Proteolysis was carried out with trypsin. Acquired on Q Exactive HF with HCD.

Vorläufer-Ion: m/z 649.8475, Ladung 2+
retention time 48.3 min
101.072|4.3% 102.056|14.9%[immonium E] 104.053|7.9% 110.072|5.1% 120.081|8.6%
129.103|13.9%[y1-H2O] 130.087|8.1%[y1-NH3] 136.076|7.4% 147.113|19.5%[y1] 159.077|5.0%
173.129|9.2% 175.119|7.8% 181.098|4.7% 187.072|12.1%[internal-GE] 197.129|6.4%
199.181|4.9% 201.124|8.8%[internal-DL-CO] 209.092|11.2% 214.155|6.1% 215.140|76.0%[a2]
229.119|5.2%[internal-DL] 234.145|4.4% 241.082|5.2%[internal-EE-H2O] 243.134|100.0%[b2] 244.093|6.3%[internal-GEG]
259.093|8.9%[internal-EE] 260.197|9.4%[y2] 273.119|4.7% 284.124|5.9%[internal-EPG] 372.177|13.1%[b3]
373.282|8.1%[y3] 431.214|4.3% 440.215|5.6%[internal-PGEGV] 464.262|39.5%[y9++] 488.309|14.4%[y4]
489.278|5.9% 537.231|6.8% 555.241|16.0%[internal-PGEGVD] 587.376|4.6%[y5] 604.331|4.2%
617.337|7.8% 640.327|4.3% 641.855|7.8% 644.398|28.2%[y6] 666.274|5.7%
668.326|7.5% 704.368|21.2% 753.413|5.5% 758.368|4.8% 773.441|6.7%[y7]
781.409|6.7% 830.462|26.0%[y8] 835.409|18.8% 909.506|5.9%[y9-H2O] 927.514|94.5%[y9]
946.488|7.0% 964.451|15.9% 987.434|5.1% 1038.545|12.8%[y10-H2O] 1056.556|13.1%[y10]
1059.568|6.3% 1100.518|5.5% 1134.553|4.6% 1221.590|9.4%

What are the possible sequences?
LEEPGEGVDLLK (confidence 0.99)
Another precursor seems to contribute: ASNAGGVAVSGLEMSQNSLR/3 at m/z 649.99, with b2 (159.08), y1 (175.12), b3 (273.12), y4 (489.28), y5 (617.34), y6 (704.37), y7 (835.41), y8 (964.45), y10 (1134.55), y11 (1221.59)